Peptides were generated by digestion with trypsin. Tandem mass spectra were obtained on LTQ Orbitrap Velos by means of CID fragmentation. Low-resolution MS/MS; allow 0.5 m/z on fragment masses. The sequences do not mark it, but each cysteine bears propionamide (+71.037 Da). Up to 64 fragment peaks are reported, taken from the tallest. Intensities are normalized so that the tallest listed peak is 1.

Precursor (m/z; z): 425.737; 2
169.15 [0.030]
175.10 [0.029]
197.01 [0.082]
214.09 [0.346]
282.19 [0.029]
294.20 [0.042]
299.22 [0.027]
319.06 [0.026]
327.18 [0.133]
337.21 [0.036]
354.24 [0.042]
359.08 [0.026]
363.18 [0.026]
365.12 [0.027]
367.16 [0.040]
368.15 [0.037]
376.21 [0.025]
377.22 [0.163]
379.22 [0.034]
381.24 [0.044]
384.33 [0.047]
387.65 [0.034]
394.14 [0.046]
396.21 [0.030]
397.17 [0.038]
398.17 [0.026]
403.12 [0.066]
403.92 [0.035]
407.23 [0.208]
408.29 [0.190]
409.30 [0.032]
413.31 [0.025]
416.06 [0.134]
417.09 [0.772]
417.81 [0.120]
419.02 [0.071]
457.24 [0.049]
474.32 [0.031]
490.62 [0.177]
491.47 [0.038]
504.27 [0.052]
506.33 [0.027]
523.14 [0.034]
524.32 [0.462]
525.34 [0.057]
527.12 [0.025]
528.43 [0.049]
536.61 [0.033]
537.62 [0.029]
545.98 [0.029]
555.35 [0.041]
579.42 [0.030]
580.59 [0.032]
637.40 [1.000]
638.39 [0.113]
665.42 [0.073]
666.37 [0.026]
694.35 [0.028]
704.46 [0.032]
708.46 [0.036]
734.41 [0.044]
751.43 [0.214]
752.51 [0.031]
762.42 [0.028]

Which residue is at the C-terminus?
Lysine, K.

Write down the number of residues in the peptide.
7 residues in total.

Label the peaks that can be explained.
y3 +TEK: 377.22
y4 +F: 524.32
y5 +I: 637.40
y6 +N: 751.43
b2 +VN: 214.09
b3 +I: 327.18
b4 +F: 474.32
b6 +TE: 704.46
y4-H2O: 506.33
y6-NH3: 734.41
b2-NH3: 197.01
b4-NH3: 457.24
a3: 299.22
parent-H2O++: 417.09
y4 M+1: 525.34
y5 M+1: 638.39
y6 M+1: 752.51

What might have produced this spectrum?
{"VNIFTEK": "99%"}